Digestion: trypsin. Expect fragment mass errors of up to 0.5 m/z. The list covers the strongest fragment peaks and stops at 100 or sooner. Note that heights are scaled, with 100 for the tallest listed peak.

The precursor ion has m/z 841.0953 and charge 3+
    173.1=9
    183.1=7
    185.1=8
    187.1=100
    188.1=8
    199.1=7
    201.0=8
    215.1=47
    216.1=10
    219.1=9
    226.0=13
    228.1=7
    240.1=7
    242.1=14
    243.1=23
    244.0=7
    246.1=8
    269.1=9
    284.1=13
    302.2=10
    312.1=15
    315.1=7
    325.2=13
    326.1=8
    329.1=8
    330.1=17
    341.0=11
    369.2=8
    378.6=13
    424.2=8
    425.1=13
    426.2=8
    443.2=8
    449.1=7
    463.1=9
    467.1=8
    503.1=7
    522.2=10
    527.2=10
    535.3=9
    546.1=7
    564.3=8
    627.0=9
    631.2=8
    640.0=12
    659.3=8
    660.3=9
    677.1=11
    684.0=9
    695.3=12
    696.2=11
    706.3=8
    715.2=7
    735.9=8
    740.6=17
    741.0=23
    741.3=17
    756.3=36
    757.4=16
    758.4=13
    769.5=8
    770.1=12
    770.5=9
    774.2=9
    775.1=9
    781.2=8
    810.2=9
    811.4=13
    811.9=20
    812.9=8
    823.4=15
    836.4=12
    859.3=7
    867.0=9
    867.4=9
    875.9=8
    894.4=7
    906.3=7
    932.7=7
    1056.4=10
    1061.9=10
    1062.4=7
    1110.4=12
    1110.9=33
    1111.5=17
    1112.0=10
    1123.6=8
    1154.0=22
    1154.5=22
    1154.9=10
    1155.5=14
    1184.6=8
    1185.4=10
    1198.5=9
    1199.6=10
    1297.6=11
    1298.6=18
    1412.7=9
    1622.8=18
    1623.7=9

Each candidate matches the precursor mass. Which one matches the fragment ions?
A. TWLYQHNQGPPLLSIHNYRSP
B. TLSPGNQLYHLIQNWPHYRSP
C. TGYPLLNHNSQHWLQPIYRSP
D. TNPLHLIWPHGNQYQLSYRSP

Best fit: B
b and y ions matched to peaks: 4 for A, 17 for B, 4 for C and 7 for D.

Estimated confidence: 0.99
Identified fragments: 185.1 = y2-H2O, 187.1 = a2, 215.1 = b2, 284.1 = b3-H2O, 302.2 = b3, 330.1 = y5 2+, 522.2 = y4, 659.3 = y5, 660.3 = b12-H2O 2+, 706.3 = y11 2+, 741.0 = y18 3+, 756.3 = y6, 757.4 = y6 isotope, 811.4 = b8, 1056.4 = y8, 1061.9 = y17 2+, 1110.9 = y18 2+, 1111.5 = b10, 1154.0 = y19 2+, 1184.6 = y9, 1297.6 = y10